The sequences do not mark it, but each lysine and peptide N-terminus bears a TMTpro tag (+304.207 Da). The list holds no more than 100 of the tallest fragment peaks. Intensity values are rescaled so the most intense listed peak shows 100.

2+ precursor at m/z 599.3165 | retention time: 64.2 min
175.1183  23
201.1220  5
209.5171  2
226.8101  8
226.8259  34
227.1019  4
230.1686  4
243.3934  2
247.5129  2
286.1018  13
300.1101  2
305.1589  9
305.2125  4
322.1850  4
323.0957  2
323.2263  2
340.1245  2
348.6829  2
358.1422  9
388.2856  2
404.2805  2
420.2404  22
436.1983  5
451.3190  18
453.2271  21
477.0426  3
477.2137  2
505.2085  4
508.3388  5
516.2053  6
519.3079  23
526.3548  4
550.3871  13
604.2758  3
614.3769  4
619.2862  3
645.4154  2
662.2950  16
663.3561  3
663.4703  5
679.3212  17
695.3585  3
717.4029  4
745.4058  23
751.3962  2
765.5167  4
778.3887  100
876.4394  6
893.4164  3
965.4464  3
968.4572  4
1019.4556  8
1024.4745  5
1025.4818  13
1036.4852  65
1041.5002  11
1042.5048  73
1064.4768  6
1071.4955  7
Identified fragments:
175.12 → y1 +R
322.19 → y2 +F
453.23 → y3 +M
679.32 → y5 +PE
778.39 → y6 +V
420.24 → b1 +D
519.31 → b2 +V
745.41 → b4 +PE
876.44 → b5 +M
305.16 → y2-NH3
436.20 → y3-NH3
662.30 → y5-NH3
717.40 → a4
227.10 → internal PE
358.14 → internal PEM
505.21 → internal PEMF
305.21 → whole tag
Rank 1: DVPEMFR 0.95
Mods: only the fixed ones; Chemical formula: C47[13C]7H85N11[15N]2O15S; Calculated monoisotopic mass: 1196.6184 Da; Intensity explained: 45%; Backbone bonds with an ion: 5 of 6; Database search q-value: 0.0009; Taxon: Bdellovibrio bacteriovorus; Residues the ladder does not order: P3-E4

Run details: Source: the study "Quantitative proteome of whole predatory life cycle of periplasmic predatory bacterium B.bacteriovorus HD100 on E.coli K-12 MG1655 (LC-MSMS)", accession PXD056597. Sample origin: Bdellovibrio bacteriovorus HD100. Experimental condition: strain: HD100 and K-12 MG1655; material: cell pellet; genotype: wild type; medium: Ca/HEPES buffer. The peptides result from digestion with trypsin. Spectrometer: Orbitrap Fusion Lumos.